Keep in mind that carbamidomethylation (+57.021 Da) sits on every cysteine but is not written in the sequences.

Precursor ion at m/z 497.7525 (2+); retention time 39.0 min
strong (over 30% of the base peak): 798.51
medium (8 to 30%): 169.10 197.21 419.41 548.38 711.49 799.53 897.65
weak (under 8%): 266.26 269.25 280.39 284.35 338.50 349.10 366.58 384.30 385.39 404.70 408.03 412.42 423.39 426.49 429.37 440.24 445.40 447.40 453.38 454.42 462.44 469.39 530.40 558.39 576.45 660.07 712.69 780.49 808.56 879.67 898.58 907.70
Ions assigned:
419.41 y3 +PFR
548.38 y4 +E
711.49 y5 +Y
798.51 y6 +S
897.65 y7 +V
197.21 b2 +PV
284.35 b3 +S
447.40 b4 +Y
576.45 b5 +E
530.40 y4-H2O
780.49 y6-H2O
879.67 y7-H2O
429.37 b4-H2O
558.39 b5-H2O
712.69 y5 isotope
799.53 y6 isotope
898.58 y7 isotope
Candidates, best first:
- PVSYEPFR (prob. 99%)
Modified residues: none; Elemental formula: C47H67N11O13; Theoretical neutral mass: 993.4920 Da; Explained intensity: 77%; Bond coverage: 5 of 7; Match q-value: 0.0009; From protein: Period circadian protein (per, P07663); Residues: 332-339; Organism: Drosophila melanogaster; Residues whose order the peaks leave open: P6-R8

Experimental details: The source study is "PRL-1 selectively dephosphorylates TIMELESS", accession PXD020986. The sample was sourced from Drosophila melanogaster. Digestion of the proteins employed trypsin. MS2 spectra: CID, acquired on LTQ Orbitrap Elite. Fragments were measured at unit resolution, so match them within 0.5 m/z.